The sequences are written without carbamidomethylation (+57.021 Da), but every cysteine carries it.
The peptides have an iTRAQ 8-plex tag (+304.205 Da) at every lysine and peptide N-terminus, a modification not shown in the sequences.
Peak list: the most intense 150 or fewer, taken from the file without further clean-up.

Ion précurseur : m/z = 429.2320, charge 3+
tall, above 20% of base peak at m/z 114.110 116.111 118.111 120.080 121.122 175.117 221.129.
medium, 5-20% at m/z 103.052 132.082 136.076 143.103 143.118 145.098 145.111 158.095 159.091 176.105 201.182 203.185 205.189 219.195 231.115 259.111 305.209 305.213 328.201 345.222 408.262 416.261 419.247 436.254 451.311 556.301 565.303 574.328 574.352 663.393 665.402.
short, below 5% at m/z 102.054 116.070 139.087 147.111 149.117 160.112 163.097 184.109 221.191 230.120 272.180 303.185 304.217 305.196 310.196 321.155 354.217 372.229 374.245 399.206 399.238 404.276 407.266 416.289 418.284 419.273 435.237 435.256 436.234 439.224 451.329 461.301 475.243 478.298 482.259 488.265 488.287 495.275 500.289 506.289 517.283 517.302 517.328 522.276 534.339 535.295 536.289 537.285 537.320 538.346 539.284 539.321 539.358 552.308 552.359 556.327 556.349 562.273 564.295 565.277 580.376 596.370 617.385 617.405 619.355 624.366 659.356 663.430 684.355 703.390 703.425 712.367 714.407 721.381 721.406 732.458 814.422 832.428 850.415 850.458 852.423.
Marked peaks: y1 (175.117) | y3 (345.222) | y4 (416.261) | y5 (517.302) | y6 (574.328) | y7 (721.406) | b1 (436.254) | b2 (565.303) | b3 (712.367) | y1-NH3 (158.095) | y3-NH3 (328.201) | y4-NH3 (399.238) | y5-NH3 (500.289) | y6-H2O (556.327) | y7-H2O (703.390) | y8-H2O (832.428) | b5-H2O (852.423) | a1 (408.262) | a3 (684.355) | imm E (102.054) | intact tag (305.213) | reporter ion (114.110) | reporter ion (116.111) | reporter ion (118.111) | reporter ion (121.122)
Peptide: MEFGTAGLR (prob. 99%)
Mods: only the fixed ones
Cleavages seen: 7 of 8
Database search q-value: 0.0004
Protein: Phosphoglucomutase 2 (PGM2, A0ABI7YVM4)
Organism: Felis catus
Precursor neutral mass: 1284.674 Da
Order not fixed by the main ion series: G7-L8

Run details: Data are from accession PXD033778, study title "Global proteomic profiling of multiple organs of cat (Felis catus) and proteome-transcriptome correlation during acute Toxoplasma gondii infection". Sample species: Felis catus. Conditions of this sample: time: 7 days post-infection. Digestion enzyme: trypsin. Mass spectrometer used: TripleTOF 5600.